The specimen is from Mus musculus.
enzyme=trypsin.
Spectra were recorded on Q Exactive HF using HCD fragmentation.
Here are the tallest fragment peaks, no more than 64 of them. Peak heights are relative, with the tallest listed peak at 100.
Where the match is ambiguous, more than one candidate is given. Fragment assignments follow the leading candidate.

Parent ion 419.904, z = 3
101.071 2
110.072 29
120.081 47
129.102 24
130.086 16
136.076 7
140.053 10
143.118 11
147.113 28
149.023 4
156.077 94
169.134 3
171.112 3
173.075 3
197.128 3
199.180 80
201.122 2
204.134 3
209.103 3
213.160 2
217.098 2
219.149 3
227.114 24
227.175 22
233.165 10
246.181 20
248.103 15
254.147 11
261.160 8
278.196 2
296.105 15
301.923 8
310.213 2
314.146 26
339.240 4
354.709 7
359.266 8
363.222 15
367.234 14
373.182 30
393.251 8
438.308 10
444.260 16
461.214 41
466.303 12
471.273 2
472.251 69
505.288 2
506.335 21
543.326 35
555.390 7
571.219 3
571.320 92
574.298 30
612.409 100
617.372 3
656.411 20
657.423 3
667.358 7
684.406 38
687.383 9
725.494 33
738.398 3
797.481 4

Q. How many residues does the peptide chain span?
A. 11 residues.

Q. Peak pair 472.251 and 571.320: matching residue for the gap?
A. The match is valine (V): gap 99.069, residue mass 99.068.

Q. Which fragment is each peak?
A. 156.08 y1+; 227.11 y2+; 314.15 y3+; 461.21 y4+; 574.30 y5+; 687.38 y6+; 373.18 b3+; 472.25 b4+; 571.32 b5+; 684.41 b6+; 797.48 b7+; 209.10 y2-H2O+; 543.33 a5+; 656.41 a6+; 199.18 int(IL-CO); 213.16 int(VI); 227.18 int(IL); 233.17 int(LF-CO); 261.16 int(LF); 110.07 H immonium; 120.08 F immonium

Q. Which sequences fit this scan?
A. {"RSEVVILFSAH": 0.99}

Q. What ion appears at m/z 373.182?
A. At m/z 373.182: b3+, corresponding to the first 3 residues (RSE), charge 1+.